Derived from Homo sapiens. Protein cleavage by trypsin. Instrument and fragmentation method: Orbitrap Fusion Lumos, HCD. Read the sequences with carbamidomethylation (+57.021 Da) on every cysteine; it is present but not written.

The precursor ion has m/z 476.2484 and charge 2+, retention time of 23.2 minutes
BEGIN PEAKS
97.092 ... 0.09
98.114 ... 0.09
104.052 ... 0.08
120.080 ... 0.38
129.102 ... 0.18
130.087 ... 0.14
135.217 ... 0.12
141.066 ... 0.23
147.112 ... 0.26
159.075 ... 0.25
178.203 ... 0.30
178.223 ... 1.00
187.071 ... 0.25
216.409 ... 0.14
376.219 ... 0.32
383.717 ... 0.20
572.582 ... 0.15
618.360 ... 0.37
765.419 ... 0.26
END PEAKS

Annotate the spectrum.
y1+ = 147.112; y3+ = 376.219; y4+ = 618.360; y5+ = 765.419; b2+ = 187.071; y1-H2O+ = 129.102; y1-NH3+ = 130.087; a2+ = 159.075; immonium F = 120.080

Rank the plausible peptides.
ADFK[+114.0429]TQK - 0.99

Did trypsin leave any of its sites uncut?
Missed sites: 0.

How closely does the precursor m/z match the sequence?
Error in ppm: +0.1 (calculated m/z 476.2483).

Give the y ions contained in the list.
y1, y3, y4 and y5.

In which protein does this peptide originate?
Importin subunit alpha-1 (KPNA2, P52292), residues 389 to 395.